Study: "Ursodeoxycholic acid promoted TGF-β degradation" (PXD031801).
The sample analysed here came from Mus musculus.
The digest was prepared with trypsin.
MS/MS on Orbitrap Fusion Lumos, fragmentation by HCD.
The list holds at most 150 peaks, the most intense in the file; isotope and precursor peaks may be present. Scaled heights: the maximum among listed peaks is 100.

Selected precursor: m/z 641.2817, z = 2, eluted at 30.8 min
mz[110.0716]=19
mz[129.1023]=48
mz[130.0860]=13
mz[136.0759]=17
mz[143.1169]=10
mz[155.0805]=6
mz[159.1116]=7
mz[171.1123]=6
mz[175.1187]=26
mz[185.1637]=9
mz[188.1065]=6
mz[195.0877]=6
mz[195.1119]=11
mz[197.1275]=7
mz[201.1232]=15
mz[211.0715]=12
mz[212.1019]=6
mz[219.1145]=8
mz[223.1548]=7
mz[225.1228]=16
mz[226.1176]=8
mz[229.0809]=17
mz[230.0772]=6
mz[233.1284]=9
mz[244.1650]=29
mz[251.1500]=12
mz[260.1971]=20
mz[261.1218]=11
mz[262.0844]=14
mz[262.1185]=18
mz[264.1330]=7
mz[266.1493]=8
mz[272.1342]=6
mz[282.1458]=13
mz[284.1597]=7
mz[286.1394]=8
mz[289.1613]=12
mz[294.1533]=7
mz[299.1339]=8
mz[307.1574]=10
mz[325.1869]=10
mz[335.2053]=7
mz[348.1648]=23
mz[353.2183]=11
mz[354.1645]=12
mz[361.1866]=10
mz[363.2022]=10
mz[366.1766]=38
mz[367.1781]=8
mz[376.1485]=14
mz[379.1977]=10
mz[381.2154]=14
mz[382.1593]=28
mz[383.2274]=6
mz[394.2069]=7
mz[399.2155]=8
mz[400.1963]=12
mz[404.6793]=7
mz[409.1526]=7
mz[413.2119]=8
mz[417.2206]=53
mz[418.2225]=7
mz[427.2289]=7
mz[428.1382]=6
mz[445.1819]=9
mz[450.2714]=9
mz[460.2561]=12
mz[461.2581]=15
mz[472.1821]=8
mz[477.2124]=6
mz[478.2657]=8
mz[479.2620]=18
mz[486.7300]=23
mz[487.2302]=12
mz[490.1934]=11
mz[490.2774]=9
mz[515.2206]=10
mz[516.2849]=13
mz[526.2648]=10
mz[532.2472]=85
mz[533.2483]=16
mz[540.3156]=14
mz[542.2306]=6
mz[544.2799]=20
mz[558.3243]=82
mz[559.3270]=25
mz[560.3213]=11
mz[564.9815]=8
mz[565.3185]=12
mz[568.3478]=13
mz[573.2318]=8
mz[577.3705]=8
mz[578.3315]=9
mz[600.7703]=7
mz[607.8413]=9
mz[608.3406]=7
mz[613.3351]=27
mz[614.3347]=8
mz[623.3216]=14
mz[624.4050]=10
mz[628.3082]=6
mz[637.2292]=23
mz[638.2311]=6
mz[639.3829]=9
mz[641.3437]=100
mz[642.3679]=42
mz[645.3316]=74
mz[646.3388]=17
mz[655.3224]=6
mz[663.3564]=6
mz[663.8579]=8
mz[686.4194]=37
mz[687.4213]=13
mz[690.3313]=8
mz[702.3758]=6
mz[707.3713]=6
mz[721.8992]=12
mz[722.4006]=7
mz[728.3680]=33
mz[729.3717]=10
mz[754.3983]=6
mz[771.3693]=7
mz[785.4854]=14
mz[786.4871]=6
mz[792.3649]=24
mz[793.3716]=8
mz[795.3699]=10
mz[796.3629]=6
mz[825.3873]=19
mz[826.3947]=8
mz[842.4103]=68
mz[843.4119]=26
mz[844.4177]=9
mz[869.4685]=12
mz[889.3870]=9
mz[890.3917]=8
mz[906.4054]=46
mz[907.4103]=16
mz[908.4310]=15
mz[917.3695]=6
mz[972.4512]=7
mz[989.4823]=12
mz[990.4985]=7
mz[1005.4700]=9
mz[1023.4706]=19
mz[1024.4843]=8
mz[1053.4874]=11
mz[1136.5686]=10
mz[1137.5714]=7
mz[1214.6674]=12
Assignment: [Formyl]-EAFNM[Oxidation]IDQNR
Conf.: high, 85%
Alternative assignments: another sequence or form [very low, 15%]
Modified residues: formylation on the N-terminus and oxidation on M5; Formula: C52H80N16O20S; Precursor mass error: +2.6 ppm
Peak labels:
| m/z | ion |
|---|---|
| 175.1187 | y1 |
| 289.1613 | y2 |
| 417.2206 | y3 |
| 532.2472 | y4 |
| 645.3316 | y5 |
| 792.3649 | y6 |
| 906.4054 | y7 |
| 1053.4874 | y8 |
| 229.0809 | b2 |
| 376.1485 | b3 |
| 490.1934 | b4 |
| 637.2292 | b5 |
| 272.1342 | y2-NH3 |
| 400.1963 | y3-NH3 |
| 515.2206 | y4-NH3 |
| 628.3082 | y5-NH3 |
| 728.3680 | y6-CH4SO |
| 842.4103 | y7-CH4SO |
| 889.3870 | y7-NH3 |
| 989.4823 | y8-CH4SO |
| 211.0715 | b2-H2O |
| 472.1821 | b4-H2O |
| 573.2318 | b5-CH4SO |
| 409.1526 | int FNM[Oxidation] |
| 418.2225 | y3 isotope |
| 533.2483 | y4 isotope |
| 638.2311 | b5 isotope |
| 646.3388 | y5 isotope |
| 729.3717 | y6-CH4SO isotope |
| 793.3716 | y6 isotope |
| 843.4119 | y7-CH4SO isotope |
| 844.4177 | y7-CH4SO 2nd isotope |
| 890.3917 | y7-NH3 isotope |
| 907.4103 | y7 isotope |